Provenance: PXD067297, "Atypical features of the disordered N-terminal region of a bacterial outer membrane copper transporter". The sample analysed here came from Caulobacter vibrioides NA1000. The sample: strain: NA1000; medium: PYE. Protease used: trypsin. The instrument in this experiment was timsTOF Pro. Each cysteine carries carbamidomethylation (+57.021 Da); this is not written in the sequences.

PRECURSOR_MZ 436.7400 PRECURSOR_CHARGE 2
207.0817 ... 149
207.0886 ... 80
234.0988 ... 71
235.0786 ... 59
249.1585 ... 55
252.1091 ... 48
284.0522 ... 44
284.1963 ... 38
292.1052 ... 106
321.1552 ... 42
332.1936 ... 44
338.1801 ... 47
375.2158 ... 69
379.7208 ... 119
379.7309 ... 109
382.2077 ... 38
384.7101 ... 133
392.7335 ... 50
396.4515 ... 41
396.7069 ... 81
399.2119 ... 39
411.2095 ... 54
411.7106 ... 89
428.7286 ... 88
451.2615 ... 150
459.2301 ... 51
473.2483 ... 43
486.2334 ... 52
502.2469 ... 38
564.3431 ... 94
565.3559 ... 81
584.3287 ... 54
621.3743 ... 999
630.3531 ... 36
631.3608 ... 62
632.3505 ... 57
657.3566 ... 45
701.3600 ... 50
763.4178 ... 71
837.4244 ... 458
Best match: NHGLLYR
Conf.: 0.99
Lower-ranked matches: none in contention
Theoretical neutral mass: 871.4664 Da
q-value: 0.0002
Neutral mass: 871.465 Da
Residues whose order the peaks leave open: Y6-R7
Ion assignments: 234.10: b2-H2O | 235.08: b2-NH3 | 252.11: b2 | 284.20: internal GLL | 292.11: b3-NH3 | 321.16: y2-NH3 | 338.18: y2 | 379.72: y6^2+ | 451.26: y3 | 564.34: y4 | 621.37: y5